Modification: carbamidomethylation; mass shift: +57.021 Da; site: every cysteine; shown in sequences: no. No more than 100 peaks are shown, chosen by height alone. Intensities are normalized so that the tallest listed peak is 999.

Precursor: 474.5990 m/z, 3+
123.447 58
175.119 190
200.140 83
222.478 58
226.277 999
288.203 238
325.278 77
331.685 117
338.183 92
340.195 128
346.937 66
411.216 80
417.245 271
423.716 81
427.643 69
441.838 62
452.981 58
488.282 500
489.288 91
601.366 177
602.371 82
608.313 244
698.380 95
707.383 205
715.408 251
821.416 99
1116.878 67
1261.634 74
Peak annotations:
y4 488.28
y3 417.25
y6 715.41
b6 608.31
y2 288.20
b7 707.38
y1 175.12
y5 601.37
y6-NH3 698.38
b3 338.18
y4 M+1 489.29
y5 M+1 602.37
b8²⁺ 411.22
Candidate peptides:
1) LSHVGNVNLAELR | very strong
Calculated monoisotopic mass: 1420.7787 Da
Precursor error: -2.5 ppm
Bond coverage: 8 of 12
Protein: Uncharacterized protein (CHLRE_02g142206v5, A0A2K3E4D4)
Location: 105-117
Species: Chlamydomonas reinhardtii
Neutral mass: 1420.775 Da

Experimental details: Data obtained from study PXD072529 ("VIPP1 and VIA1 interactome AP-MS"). The study's record names Synechocystis sp. PCC 6803 and Chlamydomonas reinhardtii. Sample conditions: extract: co-immunoprecipitation eluate, in-gel trypsin digest. The enzyme used for digestion was trypsin. Fragmentation | HCD.